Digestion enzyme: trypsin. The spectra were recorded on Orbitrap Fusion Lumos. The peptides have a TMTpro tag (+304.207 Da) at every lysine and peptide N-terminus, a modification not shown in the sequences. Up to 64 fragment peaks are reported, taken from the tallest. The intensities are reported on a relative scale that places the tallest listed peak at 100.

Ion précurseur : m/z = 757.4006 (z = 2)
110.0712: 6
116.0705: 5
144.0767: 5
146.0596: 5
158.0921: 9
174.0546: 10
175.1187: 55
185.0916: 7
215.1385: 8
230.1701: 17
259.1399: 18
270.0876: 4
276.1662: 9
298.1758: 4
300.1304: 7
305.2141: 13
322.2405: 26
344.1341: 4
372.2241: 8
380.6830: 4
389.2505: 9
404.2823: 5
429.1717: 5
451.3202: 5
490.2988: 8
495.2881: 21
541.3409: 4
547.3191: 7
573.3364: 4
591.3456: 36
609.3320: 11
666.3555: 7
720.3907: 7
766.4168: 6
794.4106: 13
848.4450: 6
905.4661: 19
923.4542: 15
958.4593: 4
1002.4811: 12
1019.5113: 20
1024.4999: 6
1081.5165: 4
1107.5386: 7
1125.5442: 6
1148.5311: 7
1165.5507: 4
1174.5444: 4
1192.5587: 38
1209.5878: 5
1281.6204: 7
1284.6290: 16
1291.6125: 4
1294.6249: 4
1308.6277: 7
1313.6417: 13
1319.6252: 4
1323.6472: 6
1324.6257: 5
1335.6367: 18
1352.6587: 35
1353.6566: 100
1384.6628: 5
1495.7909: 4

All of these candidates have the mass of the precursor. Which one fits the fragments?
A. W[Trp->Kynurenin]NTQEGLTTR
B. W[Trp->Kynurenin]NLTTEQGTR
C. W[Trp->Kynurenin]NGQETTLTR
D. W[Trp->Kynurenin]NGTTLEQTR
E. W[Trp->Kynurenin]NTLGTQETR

C, namely W[Trp->Kynurenin]NGQETTLTR. In terms of matched b and y ions, the counts are 9 for A, 6 for B, 16 for C, 8 for D and 6 for E.

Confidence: fairly high, 90%
Explained peaks:
- y1-17, 158.0921
- y1, 175.1187
- int(TL), 215.1385
- y2-17, 259.1399
- y2, 276.1662
- int(NGQ), 300.1304
- whole tag, 305.2141
- y3-17, 372.2241
- y3, 389.2505
- int(NGQE), 429.1717
- y4, 490.2988
- b1, 495.2881
- y5-18, 573.3364
- y5, 591.3456
- b2, 609.3320
- b3, 666.3555
- y6, 720.3907
- a4, 766.4168
- b4, 794.4106
- y7, 848.4450
- y8, 905.4661
- b5, 923.4542
- y9-17, 1002.4811
- y9, 1019.5113
- b6, 1024.4999
- b7-18, 1107.5386
- b7, 1125.5442